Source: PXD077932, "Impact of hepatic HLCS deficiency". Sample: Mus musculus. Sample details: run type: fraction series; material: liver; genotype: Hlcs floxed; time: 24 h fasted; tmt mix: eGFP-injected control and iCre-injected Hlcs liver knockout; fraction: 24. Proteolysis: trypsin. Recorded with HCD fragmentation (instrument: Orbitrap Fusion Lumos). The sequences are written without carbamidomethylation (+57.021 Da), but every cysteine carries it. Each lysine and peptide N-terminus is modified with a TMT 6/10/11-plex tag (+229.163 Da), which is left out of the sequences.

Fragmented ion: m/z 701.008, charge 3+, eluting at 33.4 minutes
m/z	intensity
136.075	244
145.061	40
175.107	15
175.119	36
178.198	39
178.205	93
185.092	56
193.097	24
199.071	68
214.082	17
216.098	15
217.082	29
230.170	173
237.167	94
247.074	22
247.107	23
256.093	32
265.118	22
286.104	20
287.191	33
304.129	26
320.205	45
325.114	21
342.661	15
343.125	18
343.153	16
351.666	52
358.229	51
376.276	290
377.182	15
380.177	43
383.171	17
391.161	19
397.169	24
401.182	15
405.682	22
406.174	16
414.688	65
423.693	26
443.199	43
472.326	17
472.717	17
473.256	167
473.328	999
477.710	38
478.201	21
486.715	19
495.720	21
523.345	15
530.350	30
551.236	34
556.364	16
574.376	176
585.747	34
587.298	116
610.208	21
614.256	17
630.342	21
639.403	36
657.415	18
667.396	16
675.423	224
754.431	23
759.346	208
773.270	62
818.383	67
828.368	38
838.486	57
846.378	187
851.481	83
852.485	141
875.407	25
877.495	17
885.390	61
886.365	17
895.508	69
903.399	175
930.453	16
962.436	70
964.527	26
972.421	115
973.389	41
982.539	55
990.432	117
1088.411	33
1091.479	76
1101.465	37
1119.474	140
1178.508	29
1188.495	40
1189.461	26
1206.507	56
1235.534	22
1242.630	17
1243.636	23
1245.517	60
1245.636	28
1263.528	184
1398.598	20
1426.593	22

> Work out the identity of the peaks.
y1 376.276; y2 473.328; y2 2+ 237.167; y3 574.376; y4 675.423; y5 838.486; y6 895.508; y7 982.539; b1 287.191; b2 358.229; b3 473.256; b4 587.298; b6 759.346; b7 846.378; b8 903.399; b9 990.432; b10 1119.474; b11 1206.507; b12 1263.528; b13 1426.593; y3-H2O 556.364; y4-H2O 657.415; y6-H2O 877.495; y7-H2O 964.527; b7-H2O 828.368; b8-H2O 885.390; b8-NH3 886.365; b9-H2O 972.421; b10-H2O 1101.465; b11-H2O 1188.495; b12-H2O 1245.517; a7 818.383; a8 875.407; a9 962.436; a10 1091.479; a11 1178.508; a12 1235.534; a13 1398.598; int(GS) 145.061; int(SE-H2O) 199.071; int(SE) 217.082; int(YT-H2O) 247.107; int(YT) 265.118; Y immonium 136.075; whole tag 230.170

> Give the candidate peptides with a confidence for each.
GADNDGSGSESGYTTPK [secure]

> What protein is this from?
FMR1-interacting protein NUFIP2 (Nufip2, Q5F2E7), residues 207 to 223.

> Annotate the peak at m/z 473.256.
The signal at m/z 473.256 corresponds to b3, namely the first 3 residues (GAD), charge 1+.